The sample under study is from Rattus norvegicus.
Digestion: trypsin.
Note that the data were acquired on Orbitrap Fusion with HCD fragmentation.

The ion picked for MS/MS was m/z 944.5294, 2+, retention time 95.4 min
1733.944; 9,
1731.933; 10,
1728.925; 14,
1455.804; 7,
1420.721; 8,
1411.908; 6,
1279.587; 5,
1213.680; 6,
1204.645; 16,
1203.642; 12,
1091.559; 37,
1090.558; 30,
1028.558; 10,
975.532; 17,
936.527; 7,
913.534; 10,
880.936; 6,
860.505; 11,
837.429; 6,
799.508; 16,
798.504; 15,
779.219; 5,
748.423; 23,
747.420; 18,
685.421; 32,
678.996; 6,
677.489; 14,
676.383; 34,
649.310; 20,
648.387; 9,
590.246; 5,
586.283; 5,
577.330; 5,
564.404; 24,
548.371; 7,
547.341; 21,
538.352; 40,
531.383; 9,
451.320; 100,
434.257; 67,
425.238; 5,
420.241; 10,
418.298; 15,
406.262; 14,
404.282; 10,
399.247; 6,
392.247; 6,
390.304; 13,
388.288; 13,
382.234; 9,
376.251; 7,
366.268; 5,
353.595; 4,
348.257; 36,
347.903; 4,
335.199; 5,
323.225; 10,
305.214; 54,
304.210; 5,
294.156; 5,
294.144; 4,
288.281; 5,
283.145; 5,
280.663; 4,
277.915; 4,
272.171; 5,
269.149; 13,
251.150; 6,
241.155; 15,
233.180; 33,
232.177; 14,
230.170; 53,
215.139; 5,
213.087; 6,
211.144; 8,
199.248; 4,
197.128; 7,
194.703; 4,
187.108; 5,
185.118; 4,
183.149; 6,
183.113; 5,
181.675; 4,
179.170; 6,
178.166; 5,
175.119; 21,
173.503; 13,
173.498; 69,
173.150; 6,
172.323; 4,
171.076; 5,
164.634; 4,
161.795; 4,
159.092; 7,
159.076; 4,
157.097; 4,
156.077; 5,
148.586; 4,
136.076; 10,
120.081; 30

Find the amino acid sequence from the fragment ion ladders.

The neutral mass of the precursor (m/z 944.5294, 2+) is 1887.044 Da.

In the y series, reading runs from the C-terminus and begins at water plus a proton (19.018):
y1 451.320: +432.302 = K(+304.21)
y2 538.352: +87.032 = S
y3 685.421: +147.069 = F
y4 798.504: +113.083 = L/I
y5 913.534: +115.030 = D
y6 1028.558: +115.024 = D
Last y ion to MH+: 859.49 = a stretch that the mass alone does not identify

b ladder, read from the N-terminal end, beginning with a proton (1.007):
b1 434.257: +433.250 = E with the terminal +304.21
b2 547.341: +113.084 = L/I
b3 676.383: +129.042 = E
b4 747.420: +71.037 = A
b5 860.505: +113.085 = L/I
b6 975.532: +115.027 = D
b7 1090.558: +115.026 = D
b8 1203.642: +113.084 = L/I
Last b -> MH+ - H2O (whole peptide): 666.40 = a stretch that the mass alone does not identify

[+304.2071]-ELEALDDIFSK[+304.2071] matches; calculated mass 1887.049 Da. The ladders do not distinguish L from I.

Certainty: 99%
Peak identities:
| m/z | ion |
|---|---|
| 120.081 | Imm-F |
| 305.214 | intact tag |
| 406.262 | a1 |
| 434.257 | b1 |
| 451.320 | y1 |
| 538.352 | y2 |
| 547.341 | b2 |
| 648.387 | a3 |
| 676.383 | b3 |
| 685.421 | y3 |
| 747.420 | b4 |
| 798.504 | y4 |
| 799.508 | y4 isotope |
| 860.505 | b5 |
| 913.534 | y5 |
| 975.532 | b6 |
| 1028.558 | y6 |
| 1090.558 | b7 |
| 1091.559 | b7 isotope |
| 1203.642 | b8 |
| 1204.645 | b8 isotope |